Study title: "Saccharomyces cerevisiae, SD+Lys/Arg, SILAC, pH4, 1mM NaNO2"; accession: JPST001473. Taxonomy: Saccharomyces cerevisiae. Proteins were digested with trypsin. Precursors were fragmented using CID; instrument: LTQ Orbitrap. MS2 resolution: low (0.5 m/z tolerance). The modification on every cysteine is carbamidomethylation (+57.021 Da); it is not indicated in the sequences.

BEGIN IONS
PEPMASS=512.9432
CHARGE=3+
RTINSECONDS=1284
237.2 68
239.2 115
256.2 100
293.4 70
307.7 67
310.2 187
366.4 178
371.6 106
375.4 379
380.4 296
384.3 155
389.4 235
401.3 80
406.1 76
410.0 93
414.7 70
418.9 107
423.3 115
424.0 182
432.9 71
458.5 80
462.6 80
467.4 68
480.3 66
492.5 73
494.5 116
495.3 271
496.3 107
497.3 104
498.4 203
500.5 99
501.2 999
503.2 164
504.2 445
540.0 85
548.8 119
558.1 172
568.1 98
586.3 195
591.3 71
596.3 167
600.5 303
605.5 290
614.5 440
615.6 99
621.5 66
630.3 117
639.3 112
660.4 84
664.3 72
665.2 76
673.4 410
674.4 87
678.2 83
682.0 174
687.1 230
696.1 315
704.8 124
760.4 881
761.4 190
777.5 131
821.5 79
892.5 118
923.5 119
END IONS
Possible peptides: {"VRKETYSSYIYK": "99%"}
Modifications: none
Monoisotopic mass: 1535.7984 Da
Error: +6.1 ppm
Matched intensity: 43%
Residues the ladder does not order: E4-T5
What each peak is: 310.2 y(2); 423.3 y(3); 586.3 y(4); 673.4 y(5); 760.4 y(6); 923.5 y(7); 462.6 y(7)^2; 480.3 y(11)^3; 256.2 b(2); 384.3 b(3); 307.7 b(5)^2; 777.5 b(6); 389.4 b(6)^2; 432.9 b(7)^2; 558.1 b(9)^2; 614.5 b(10)^2; 696.1 b(11)^2; 239.2 b(2)-NH3; 467.4 b(8)-H2O^2; 548.8 b(9)-H2O^2; 605.5 b(10)-H2O^2; 687.1 b(11)-H2O^2; 674.4 y(5) iso1; 761.4 y(6) iso1